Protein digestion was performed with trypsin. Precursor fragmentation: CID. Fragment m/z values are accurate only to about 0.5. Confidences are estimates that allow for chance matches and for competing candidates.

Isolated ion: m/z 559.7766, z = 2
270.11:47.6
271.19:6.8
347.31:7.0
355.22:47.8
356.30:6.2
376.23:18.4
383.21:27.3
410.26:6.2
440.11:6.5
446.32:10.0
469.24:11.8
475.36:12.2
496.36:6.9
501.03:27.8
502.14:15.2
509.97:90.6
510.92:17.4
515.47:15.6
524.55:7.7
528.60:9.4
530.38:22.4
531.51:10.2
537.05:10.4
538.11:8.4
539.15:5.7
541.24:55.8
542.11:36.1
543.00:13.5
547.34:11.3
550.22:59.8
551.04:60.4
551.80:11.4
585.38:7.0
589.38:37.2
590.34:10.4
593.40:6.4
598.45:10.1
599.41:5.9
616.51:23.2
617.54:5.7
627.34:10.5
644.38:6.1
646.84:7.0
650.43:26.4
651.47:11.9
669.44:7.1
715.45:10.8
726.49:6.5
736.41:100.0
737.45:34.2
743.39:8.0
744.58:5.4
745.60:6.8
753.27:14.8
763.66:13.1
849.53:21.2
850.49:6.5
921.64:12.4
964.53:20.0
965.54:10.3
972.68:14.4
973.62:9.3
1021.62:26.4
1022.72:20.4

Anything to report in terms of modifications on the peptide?
Negative.

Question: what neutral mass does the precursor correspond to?
First m/z − 1.00728, then × 2: 1117.539 Da.

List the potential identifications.
PGDIFNVNDK
How sure: 0.99

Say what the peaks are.
b3 at 270.11; a4 at 355.22; y3 at 376.23; b4 at 383.21; y4 at 475.36; b5 at 530.38; b5 M+1 at 531.51; prec-H2O 2+ at 551.04; y5 at 589.38; y5 M+1 at 590.34; b6-NH3 at 627.34; b6 at 644.38; a7 at 715.45; b7-NH3 at 726.49; y6 at 736.41; y6 M+1 at 737.45; b7 at 743.39; y7 at 849.53; y7 M+1 at 850.49; y8 at 964.53; y8 M+1 at 965.54; y9 at 1021.62; y9 M+1 at 1022.72

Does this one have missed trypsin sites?
Zero.

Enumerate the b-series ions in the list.
b3, b4, b5, b6 and b7.

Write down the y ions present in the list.
y3, y4, y5, y6, y7, y8 and y9.